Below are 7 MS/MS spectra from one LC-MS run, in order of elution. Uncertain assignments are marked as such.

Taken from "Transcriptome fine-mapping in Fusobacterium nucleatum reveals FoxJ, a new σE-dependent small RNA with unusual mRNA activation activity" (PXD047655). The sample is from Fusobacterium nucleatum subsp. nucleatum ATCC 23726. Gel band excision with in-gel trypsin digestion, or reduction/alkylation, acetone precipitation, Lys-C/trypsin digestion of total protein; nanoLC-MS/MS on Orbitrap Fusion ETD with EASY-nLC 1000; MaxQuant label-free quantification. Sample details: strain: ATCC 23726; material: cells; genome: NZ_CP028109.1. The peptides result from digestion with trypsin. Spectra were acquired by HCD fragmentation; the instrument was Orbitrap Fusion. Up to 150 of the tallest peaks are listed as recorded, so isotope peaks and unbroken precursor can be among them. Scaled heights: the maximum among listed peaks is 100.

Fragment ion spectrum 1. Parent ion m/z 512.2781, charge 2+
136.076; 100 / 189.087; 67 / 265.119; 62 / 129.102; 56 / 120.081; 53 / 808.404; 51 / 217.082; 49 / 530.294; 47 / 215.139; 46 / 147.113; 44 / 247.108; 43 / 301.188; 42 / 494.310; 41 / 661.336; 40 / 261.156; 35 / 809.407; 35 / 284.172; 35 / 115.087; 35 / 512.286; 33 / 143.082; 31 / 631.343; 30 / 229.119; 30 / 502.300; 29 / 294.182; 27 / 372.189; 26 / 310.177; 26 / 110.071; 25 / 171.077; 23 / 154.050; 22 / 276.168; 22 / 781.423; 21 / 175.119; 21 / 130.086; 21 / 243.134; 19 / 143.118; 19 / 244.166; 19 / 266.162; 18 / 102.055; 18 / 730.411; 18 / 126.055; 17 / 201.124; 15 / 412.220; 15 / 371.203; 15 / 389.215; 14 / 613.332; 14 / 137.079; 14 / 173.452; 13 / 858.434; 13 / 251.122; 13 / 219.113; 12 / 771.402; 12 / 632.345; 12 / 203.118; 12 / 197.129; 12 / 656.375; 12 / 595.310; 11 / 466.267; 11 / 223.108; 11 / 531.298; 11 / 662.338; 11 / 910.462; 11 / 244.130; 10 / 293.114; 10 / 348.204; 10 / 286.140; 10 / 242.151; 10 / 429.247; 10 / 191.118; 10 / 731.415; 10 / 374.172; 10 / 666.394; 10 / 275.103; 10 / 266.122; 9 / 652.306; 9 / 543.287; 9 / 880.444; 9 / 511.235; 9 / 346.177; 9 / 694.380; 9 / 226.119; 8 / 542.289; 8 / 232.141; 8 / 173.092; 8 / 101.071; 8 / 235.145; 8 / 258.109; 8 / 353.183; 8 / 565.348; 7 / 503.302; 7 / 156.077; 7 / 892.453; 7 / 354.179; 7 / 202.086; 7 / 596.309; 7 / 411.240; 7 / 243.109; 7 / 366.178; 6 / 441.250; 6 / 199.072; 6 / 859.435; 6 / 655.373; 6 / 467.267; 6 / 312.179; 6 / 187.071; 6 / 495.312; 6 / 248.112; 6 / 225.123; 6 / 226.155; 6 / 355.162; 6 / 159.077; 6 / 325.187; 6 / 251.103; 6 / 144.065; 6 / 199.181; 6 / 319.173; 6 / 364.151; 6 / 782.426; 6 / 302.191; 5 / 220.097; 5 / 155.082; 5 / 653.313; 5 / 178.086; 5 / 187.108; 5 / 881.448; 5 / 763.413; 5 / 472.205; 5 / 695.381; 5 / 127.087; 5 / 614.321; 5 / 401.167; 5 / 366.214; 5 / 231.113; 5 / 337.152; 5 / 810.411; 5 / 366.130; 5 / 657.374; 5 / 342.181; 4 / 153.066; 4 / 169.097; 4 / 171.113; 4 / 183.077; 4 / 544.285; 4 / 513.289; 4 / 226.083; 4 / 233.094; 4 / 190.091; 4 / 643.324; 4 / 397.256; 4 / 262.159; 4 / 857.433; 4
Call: IEDTAPLHK
Match confidence: confident, 99%
Elemental formula: C45H74N12O15 | Intensity explained: 18% | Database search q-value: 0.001
Ions assigned:
147.113,y1
284.172,y2
397.256,y3
494.310,y4
565.348,y5
666.394,y6
781.423,y7
910.462,y8
243.134,b2
129.102,y1-18
130.086,y1-17
266.162,y2-18
325.187,y6-17^2
763.413,y7-18
892.453,y8-18
225.123,b2-18
215.139,a2
102.055,imm. E
110.071,imm. H
495.312,y4+i
782.426,y7+i

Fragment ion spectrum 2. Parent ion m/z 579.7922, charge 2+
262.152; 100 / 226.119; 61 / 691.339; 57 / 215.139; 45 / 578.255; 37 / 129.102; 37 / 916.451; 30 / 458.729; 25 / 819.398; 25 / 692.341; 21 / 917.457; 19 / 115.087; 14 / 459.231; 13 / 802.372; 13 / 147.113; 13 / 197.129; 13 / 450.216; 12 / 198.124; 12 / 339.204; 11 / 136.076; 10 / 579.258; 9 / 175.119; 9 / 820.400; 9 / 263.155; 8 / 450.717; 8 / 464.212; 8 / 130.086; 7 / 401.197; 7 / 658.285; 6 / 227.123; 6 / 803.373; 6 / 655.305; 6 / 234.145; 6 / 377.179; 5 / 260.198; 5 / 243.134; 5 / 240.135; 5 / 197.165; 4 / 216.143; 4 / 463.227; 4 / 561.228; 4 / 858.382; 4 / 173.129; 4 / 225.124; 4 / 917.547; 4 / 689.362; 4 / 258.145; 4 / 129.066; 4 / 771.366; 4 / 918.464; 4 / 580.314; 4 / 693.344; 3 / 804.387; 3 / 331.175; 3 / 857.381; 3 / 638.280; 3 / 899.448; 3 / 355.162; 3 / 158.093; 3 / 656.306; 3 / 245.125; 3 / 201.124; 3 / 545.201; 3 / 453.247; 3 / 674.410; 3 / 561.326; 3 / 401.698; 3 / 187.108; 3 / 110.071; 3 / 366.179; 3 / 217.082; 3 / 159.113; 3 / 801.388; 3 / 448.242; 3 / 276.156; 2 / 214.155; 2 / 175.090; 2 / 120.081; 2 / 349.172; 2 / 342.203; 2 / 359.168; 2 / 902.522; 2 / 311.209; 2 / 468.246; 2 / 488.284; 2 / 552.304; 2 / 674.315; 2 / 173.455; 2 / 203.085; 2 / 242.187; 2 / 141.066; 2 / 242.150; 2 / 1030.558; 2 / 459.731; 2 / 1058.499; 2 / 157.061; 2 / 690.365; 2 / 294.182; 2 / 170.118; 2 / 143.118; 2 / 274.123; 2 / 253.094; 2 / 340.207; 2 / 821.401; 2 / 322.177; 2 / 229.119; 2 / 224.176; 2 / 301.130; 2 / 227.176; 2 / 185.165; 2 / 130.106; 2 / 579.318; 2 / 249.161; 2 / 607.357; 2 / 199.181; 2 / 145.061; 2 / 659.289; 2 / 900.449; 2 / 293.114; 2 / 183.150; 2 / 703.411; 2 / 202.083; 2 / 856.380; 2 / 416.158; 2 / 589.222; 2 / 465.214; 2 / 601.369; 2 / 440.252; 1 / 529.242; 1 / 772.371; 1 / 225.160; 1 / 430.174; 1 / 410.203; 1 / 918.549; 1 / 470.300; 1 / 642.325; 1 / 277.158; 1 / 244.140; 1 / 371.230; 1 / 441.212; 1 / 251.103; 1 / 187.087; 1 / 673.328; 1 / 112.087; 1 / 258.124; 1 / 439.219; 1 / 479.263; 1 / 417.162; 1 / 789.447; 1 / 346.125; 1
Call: ELPQINSN[+0.9840]SR
Match confidence: confident, 99%
Elemental formula: C47H79N15O19 | Intensity explained: 62% | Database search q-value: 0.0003
Ions assigned:
175.119,y1
262.152,y2
377.179,y3
464.212,y4
691.339,y6
819.398,y7
410.203,y7^2
916.451,y8
458.729,y8^2
243.134,b2
468.246,b4
158.093,y1-17
244.140,y2-18
245.125,y2-17
359.168,y3-18
561.228,y5-17
673.328,y6-18
674.315,y6-17
801.388,y7-18
802.372,y7-17
401.197,y7-18^2
450.216,y8-17^2
225.124,b2-18
322.177,b3-18
215.139,a2
440.252,a4
198.124,int PQ-28
202.083,int NS
214.155,int QI-28
226.119,int PQ
242.150,int QI
339.204,int LPQ
453.247,int PQIN
655.305,int PQINSN[+0.9840]
112.087,imm. R-17
216.143,a2+i
227.123,int PQ+i
263.155,y2+i
340.207,int LPQ+i
401.698,y7-18^2+i
450.717,y8-17^2+i
459.231,y8^2+i
459.731,y8^2+2i
465.214,y4+i
656.306,int PQINSN[+0.9840]+i
692.341,y6+i
693.344,y6+2i
803.373,y7-17+i
820.400,y7+i
821.401,y7+2i
917.457,y8+i
918.464,y8+2i

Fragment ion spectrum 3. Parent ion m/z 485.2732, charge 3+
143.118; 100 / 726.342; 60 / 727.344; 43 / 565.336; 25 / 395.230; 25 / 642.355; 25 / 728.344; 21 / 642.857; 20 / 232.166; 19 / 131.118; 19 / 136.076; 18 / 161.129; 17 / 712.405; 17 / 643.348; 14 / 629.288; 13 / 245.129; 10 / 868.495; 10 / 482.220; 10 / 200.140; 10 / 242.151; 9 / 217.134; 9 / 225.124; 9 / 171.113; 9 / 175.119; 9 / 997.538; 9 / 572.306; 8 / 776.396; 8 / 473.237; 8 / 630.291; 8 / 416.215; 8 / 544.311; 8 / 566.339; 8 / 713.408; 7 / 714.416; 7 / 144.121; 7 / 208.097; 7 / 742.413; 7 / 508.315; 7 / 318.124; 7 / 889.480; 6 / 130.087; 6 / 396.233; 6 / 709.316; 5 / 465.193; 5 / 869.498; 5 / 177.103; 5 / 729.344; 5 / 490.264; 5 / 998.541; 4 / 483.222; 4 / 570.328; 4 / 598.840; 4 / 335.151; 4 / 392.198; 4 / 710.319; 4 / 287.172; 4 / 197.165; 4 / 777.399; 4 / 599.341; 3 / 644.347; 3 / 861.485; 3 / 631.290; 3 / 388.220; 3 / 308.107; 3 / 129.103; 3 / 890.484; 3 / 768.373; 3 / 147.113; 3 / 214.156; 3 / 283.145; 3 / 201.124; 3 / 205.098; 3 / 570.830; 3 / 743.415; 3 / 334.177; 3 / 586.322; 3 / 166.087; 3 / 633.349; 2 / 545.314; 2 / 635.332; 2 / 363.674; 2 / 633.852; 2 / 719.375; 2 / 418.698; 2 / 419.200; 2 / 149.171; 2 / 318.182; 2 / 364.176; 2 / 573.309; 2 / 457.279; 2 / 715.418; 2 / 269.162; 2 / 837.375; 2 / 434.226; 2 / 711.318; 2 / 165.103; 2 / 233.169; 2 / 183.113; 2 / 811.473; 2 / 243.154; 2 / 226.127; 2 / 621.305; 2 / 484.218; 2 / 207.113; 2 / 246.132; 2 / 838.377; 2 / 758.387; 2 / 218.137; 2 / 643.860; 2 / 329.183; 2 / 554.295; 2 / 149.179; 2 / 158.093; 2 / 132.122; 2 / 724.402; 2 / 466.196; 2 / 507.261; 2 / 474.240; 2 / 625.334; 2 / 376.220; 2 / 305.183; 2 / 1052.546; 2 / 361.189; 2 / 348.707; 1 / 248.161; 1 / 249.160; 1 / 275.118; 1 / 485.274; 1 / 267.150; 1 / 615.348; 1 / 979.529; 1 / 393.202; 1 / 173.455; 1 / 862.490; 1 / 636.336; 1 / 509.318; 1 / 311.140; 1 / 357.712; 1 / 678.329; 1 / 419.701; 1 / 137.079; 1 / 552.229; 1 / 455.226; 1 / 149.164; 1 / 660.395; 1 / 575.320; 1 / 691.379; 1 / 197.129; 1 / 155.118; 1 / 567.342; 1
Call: none found

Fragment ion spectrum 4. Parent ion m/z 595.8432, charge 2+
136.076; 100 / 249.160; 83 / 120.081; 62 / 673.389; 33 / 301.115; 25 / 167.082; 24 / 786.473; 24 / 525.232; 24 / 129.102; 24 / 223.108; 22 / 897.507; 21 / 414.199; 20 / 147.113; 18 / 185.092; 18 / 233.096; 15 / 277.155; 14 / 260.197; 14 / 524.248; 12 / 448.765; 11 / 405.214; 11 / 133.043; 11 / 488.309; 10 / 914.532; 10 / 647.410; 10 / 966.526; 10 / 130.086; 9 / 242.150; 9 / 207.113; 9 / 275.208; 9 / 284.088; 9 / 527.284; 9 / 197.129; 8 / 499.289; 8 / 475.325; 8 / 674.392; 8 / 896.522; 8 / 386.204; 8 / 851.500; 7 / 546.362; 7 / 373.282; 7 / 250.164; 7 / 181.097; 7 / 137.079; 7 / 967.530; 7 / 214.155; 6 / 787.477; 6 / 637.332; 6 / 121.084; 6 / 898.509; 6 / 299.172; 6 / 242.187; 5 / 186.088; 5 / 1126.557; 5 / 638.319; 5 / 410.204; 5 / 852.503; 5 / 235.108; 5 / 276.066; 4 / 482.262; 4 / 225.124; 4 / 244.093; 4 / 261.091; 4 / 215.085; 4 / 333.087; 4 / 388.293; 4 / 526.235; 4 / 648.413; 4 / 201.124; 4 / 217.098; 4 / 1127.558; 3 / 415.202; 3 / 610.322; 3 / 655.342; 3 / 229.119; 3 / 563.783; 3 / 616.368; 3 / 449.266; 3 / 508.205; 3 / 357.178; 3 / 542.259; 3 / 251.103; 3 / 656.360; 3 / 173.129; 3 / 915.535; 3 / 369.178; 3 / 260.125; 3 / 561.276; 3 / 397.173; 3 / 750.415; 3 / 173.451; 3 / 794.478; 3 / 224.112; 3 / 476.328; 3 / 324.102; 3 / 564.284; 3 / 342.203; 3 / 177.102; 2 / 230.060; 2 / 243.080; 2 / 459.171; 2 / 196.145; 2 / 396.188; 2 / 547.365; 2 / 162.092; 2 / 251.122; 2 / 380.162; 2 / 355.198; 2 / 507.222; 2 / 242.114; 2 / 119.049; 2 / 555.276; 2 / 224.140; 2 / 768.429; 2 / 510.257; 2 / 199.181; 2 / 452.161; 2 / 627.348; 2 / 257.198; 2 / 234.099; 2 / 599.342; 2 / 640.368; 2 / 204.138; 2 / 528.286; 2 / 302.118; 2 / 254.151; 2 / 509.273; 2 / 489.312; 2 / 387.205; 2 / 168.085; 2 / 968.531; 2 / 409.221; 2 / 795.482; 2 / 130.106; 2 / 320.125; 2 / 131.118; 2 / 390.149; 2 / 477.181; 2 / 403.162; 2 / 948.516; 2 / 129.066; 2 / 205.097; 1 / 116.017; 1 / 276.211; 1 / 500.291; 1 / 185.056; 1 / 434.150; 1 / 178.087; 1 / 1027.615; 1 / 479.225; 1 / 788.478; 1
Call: YIQLGQDIIK
Match confidence: confident, 99%
Elemental formula: C55H91N13O16 | Intensity explained: 51% | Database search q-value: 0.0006
Ions assigned:
147.113,y1
260.197,y2
373.282,y3
488.309,y4
616.368,y5
673.389,y6
786.473,y7
914.532,y8
1027.615,y9
277.155,b2
405.214,b3
129.102,y1-18
130.086,y1-17
242.187,y2-18
599.342,y5-17
656.360,y6-17
896.522,y8-18
897.507,y8-17
448.765,y8-18^2
249.160,a2
186.088,int GQ
201.124,int DI-28
214.155,int IQ-28
229.119,int DI
242.150,int IQ
244.093,int QD
299.172,int QLG
301.115,int GQD
342.203,int DII
357.178,int QDI
414.199,int LGQD
136.076,imm. Y
130.106,y1-18+i
137.079,imm. Y+i
250.164,a2+i
302.118,int GQD+i
415.202,int LGQD+i
449.266,y8-18^2+i
489.312,y4+i
674.392,y6+i
787.477,y7+i
788.478,y7+2i
898.509,y8-17+i
915.535,y8+i

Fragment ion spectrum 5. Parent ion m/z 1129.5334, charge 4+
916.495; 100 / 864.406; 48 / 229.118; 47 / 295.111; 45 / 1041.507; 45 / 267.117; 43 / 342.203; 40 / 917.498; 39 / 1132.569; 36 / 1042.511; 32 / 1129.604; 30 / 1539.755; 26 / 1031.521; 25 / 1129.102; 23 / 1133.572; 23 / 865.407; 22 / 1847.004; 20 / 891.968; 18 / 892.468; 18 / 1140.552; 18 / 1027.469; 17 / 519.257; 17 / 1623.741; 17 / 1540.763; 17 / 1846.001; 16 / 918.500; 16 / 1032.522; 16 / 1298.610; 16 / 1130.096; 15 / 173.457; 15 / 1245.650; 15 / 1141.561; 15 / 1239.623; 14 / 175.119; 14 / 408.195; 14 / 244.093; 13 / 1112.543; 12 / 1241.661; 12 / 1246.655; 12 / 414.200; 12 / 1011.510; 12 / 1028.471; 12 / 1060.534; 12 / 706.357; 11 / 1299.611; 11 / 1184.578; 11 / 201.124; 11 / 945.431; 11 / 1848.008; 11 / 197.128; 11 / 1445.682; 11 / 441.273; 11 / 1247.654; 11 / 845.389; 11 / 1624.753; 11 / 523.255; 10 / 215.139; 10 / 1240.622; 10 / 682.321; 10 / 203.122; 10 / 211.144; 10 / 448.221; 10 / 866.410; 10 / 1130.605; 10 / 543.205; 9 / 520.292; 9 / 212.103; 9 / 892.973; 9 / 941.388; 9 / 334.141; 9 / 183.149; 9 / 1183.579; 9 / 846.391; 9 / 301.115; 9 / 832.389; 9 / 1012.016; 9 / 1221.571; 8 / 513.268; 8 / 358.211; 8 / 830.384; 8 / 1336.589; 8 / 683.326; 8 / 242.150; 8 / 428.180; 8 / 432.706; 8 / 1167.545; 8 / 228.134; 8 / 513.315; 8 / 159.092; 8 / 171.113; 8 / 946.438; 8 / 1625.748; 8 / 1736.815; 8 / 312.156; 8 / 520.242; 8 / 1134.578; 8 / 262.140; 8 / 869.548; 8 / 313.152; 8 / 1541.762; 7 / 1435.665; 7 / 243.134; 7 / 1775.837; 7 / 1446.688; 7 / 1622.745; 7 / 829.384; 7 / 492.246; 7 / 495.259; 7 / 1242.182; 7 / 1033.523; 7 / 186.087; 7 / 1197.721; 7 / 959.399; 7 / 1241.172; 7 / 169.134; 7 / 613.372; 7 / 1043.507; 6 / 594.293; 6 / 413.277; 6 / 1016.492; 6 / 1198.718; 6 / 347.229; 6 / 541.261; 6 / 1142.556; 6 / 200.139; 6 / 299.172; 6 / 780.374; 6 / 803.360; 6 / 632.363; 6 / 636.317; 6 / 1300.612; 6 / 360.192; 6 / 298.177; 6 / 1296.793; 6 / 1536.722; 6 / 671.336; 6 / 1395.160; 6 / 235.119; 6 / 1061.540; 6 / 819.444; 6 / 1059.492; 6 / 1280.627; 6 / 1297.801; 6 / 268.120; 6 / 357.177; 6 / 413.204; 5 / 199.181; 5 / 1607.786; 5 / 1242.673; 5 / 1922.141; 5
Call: VMQDTKEPHTPDSIFPNNWFSTHYSNTVVLYPMFAENR isolated at M+2
Match confidence: possible, 45%
Ions assigned:
175.119,y1
636.317,y5
864.406,y7
432.706,y7^2
1027.469,y8
1140.552,y9
1239.623,y10
1016.492,y25^3
832.389,b7
1167.545,b10
203.122,a2
159.092,imm. W
865.407,y7+i
866.410,y7+2i
1028.471,y8+i
1141.561,y9+i
1142.556,y9+2i
1240.622,y10+i

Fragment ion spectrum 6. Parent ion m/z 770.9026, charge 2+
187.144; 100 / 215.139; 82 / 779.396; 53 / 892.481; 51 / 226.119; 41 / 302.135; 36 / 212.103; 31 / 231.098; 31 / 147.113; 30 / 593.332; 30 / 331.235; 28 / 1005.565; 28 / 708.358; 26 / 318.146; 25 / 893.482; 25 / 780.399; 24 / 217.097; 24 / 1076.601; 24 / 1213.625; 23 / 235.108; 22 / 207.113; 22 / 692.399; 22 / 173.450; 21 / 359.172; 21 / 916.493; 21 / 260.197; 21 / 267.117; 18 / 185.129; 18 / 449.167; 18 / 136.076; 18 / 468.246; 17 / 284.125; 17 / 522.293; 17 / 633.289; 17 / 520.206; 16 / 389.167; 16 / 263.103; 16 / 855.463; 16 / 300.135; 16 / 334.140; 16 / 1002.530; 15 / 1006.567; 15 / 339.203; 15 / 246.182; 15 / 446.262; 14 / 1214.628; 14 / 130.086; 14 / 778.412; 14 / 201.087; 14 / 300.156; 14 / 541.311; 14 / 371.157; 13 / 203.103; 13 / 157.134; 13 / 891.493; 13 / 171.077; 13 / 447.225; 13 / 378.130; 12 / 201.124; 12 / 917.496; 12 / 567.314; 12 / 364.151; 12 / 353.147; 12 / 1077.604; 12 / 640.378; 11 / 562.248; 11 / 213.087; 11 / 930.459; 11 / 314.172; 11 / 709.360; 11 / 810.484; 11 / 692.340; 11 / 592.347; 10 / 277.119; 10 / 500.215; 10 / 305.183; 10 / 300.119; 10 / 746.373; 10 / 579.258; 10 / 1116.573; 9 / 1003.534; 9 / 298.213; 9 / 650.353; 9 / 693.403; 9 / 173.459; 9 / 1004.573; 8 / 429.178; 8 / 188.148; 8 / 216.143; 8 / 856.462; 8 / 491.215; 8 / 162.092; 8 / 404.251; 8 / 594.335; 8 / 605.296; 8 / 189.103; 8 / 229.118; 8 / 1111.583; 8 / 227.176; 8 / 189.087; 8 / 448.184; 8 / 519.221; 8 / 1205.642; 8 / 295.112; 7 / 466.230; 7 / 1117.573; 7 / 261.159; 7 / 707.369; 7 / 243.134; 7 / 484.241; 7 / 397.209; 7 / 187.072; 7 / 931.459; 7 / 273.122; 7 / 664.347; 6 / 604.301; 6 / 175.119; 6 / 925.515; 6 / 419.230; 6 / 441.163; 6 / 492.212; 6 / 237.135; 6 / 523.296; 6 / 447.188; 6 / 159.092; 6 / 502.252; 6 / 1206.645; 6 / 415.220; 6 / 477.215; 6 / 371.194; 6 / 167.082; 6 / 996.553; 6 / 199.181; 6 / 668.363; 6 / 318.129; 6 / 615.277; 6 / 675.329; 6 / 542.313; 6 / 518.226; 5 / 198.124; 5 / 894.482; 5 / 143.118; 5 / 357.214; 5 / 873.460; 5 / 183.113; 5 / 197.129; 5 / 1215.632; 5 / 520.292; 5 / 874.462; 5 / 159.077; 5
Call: FSTEALLADFN[+0.9840]ALK
Match confidence: confident, 99%
Elemental formula: C71H109N15O23 | Intensity explained: 36% | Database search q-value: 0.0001
Ions assigned:
147.113,y1
260.197,y2
331.235,y3
446.262,y4
593.332,y5
708.358,y6
779.396,y7
892.481,y8
1005.565,y9
1076.601,y10
1205.642,y11
235.108,b2
130.086,y1-17
217.097,b2-18
318.146,b3-18
447.188,b4-18
518.226,b5-18
930.459,b9-18
207.113,a2
284.125,int TEA-18
298.213,int ALL
300.119,int STE-18
300.156,int LAD
302.135,int TEA
314.172,int EAL
318.129,int STE
334.140,int ADF
378.130,int DFN[+0.9840]
389.167,int STEA
415.220,int TEAL
447.225,int LADF
449.167,int ADFN[+0.9840]
594.335,y5+i
709.360,y6+i
780.399,y7+i
893.482,y8+i
894.482,y8+2i
931.459,b9-18+i
1006.567,y9+i
1077.604,y10+i
1206.645,y11+i

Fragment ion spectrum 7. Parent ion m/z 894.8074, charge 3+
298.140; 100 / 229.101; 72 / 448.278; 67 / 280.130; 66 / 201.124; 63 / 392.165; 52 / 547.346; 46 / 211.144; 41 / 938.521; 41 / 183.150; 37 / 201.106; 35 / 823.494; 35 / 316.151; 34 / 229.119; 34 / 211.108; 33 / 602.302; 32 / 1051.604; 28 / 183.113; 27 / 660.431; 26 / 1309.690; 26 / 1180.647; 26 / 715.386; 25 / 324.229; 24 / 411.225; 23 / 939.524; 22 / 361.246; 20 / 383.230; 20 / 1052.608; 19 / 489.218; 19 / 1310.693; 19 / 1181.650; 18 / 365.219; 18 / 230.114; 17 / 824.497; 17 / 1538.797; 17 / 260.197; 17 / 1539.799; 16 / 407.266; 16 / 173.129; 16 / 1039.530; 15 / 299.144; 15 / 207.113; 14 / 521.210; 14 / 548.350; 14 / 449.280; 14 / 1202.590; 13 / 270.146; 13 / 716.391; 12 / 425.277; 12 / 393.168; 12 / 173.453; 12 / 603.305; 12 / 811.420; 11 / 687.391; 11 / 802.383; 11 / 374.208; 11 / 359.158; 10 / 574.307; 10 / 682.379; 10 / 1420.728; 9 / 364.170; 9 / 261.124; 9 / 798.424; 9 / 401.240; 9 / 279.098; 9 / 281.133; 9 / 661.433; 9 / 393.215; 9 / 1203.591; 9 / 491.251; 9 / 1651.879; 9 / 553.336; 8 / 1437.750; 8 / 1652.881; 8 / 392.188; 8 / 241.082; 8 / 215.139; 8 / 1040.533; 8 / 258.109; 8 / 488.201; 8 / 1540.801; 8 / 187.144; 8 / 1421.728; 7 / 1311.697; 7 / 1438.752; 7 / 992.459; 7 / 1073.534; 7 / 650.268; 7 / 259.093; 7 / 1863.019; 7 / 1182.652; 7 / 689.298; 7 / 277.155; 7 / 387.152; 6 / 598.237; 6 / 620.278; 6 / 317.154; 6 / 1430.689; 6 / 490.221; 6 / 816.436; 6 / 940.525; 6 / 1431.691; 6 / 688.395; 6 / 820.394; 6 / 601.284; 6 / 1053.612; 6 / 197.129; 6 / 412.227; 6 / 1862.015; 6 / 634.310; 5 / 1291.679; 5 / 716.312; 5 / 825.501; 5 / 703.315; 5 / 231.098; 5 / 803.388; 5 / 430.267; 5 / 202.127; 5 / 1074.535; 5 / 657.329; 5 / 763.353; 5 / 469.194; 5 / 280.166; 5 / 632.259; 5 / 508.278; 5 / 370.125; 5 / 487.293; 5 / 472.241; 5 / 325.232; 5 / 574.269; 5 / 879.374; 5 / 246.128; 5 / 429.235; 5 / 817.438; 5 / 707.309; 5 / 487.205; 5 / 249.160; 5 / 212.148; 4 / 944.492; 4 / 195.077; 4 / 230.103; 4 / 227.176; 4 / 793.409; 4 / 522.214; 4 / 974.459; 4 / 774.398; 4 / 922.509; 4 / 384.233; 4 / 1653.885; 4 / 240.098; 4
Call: EVSIPMYPILTQEELDYIVSTIK isolated at M+1
Match confidence: confident, 99%
Elemental formula: C123H197N25O39S | Intensity explained: 76% | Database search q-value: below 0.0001
Ions assigned:
260.197,y2
361.246,y3
448.278,y4
547.346,y5
660.431,y6
823.494,y7
938.521,y8
1051.604,y9
1180.647,y10
1309.690,y11
1437.750,y12
1538.797,y13
1651.879,y14
1862.015,y16
229.119,b2
316.151,b3
429.235,b4
657.329,b6
820.394,b7
430.267,y4-18
1291.679,y11-18
1420.728,y12-17
922.509,y16-18^2
211.108,b2-18
298.140,b3-18
411.225,b4-18
508.278,b5-18
802.383,b7-18
201.124,a2
401.240,a4
183.150,int IP-28
187.144,int LT-28
197.129,int LT-18
201.106,int PM-28
211.144,int IP
215.139,int LT
227.176,int IL
229.101,int PM
230.114,int TQ
231.098,int EE-28
240.098,int QE-18
241.082,int EE-18
249.160,int YI-28
258.109,int QE
259.093,int EE
261.124,int YP
277.155,int YI
279.098,int DY
324.229,int PIL
359.158,int TQE
374.208,int YPI
387.152,int QEE
392.165,int PMY
425.277,int PILT
472.241,int LTQE
487.205,int EELD
487.293,int YPIL
488.201,int TQEE
489.218,int PMYP
491.251,int DYIV
553.336,int PILTQ
602.302,int PMYPI
682.379,int PILTQE
715.386,int PMYPIL
202.127,a2+i
212.148,int IP+i
230.103,int PM+i
299.144,b3-18+i
317.154,b3+i
325.232,int PIL+i
393.168,int PMY+i
412.227,b4-18+i
449.280,y4+i
490.221,int PMYP+i
548.350,y5+i
603.305,int PMYPI+i
661.433,y6+i
716.391,int PMYPIL+i
803.388,b7-18+i
824.497,y7+i
825.501,y7+2i
939.524,y8+i
940.525,y8+2i
1052.608,y9+i
1053.612,y9+2i
1181.650,y10+i
1182.652,y10+2i
1310.693,y11+i
1311.697,y11+2i
1421.728,y12-17+i
1438.752,y12+i
1539.799,y13+i
1540.801,y13+2i
1652.881,y14+i
1653.885,y14+2i
1863.019,y16+i